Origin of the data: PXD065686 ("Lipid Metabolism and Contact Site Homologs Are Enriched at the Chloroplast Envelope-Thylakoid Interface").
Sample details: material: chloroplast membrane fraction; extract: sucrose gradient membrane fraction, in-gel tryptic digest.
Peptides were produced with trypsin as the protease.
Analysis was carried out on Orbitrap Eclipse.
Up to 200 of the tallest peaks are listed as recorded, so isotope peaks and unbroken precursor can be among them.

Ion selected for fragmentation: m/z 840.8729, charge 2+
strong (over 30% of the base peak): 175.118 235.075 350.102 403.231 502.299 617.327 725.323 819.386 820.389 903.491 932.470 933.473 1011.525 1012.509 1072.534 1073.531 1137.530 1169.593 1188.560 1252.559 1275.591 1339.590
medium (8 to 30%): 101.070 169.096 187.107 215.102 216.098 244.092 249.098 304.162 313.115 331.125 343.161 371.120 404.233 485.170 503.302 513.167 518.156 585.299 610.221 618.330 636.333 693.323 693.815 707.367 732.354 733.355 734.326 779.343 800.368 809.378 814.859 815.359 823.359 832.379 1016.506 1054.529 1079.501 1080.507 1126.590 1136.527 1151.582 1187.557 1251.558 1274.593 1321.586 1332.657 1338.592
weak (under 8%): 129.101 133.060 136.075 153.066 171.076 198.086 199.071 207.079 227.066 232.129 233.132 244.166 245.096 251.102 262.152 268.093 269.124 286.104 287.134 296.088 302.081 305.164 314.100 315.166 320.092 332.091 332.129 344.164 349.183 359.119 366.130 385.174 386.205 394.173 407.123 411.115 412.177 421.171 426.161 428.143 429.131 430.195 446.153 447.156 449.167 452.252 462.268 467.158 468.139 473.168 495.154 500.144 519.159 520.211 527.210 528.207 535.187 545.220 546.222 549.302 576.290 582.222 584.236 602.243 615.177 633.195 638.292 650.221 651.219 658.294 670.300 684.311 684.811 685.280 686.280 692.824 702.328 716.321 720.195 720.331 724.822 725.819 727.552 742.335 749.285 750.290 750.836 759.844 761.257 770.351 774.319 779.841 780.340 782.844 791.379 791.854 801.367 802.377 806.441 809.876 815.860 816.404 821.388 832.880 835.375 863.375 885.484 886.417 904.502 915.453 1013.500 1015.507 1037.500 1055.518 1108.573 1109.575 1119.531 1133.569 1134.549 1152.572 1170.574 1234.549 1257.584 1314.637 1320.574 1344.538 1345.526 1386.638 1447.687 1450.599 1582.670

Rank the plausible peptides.
- VDQSDGM(+15.99)LSDDVVER (99%)

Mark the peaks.
ion	m/z
y1	175.118
y2	304.162
y3	403.231
y4	502.299
y5	617.327
y6	732.354
y7	819.386
y8	932.470
y9	1079.501
y10	1136.527
y11	1251.558
y12	1338.592
b2	215.102
b3	343.161
b4	430.195
b5	545.220
b6	602.243
b7	749.285
y2-NH3	287.134
y3-NH3	386.205
y8-NH3	915.453
y9-CH4SO	1015.507
y10-CH4SO	1072.534
y11-CH4SO	1187.557
y12-CH4SO	1274.593
y12-H2O	1320.574
y13-H2O^2	724.822
b5-H2O	527.210
b6-H2O	584.236
b7-CH4SO	685.280
a2	187.107
a3	315.166
int. DQS-H2O	313.115
int. DGM(+15.99)	320.092
int. DQS	331.125
int. SDGM(+15.99)	407.123
int. DQSD	446.153
Q immonium	101.070
y2 13C	305.164
int. DQS 13C	332.129
b3 13C	344.164
y3 13C	404.233
y4 13C	503.302
y5 13C	618.330
y6 13C	733.355
b7 13C	750.290
y7 13C	820.389
y7 13C2	821.388
y10-CH4SO 13C	1073.531

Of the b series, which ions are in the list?
b2, b3, b4, b5, b6 and b7.